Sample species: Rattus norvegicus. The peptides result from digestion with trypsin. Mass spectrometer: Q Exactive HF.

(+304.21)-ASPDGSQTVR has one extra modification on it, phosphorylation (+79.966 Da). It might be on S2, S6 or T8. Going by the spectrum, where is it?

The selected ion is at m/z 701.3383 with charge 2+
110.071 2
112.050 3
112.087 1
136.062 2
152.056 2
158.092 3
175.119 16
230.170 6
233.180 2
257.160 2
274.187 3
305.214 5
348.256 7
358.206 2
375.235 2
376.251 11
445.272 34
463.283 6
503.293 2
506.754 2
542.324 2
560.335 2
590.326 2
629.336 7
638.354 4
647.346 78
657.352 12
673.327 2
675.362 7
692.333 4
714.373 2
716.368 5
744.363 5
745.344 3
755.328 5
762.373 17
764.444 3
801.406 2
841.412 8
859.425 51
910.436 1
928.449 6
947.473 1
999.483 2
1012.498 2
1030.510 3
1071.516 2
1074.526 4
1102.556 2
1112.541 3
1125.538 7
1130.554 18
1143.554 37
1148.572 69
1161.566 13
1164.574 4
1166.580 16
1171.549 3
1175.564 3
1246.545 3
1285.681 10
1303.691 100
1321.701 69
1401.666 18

The site of modification is S2; the peptide is (+304.21)-AS(+79.97)PDGSQTVR. Evidence: y6+ at 647.346, y7+ at 762.373 and y8+ at 859.425. Fits S2. Does not fit S6. The modification must be on S2, not on T8, to fit y6+ at 647.346, y7+ at 762.373 and y8+ at 859.425.

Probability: 0.99
Fragment ions:
mz,ion
112.087,imm. R-NH3
158.092,y1-NH3+
175.119,y1+
257.160,y2-NH3+
274.187,y2+
305.214,cleaved tag
348.256,a1+
358.206,y3-NH3+
375.235,y3+
376.251,b1+
445.272,b2-H3PO4+
503.293,y4+
542.324,b3-H3PO4+
590.326,y5+
629.336,y6-H2O+
647.346,y6+
657.352,b4-H3PO4+
692.333,parent-H2O++
714.373,b5-H3PO4+
744.363,y7-H2O+
745.344,y7-NH3+
755.328,b4+
762.373,y7+
801.406,b6-H3PO4+
841.412,y8-H2O+
859.425,y8+
928.449,y9-H3PO4+
1030.510,b8-H3PO4+
1401.666,parent+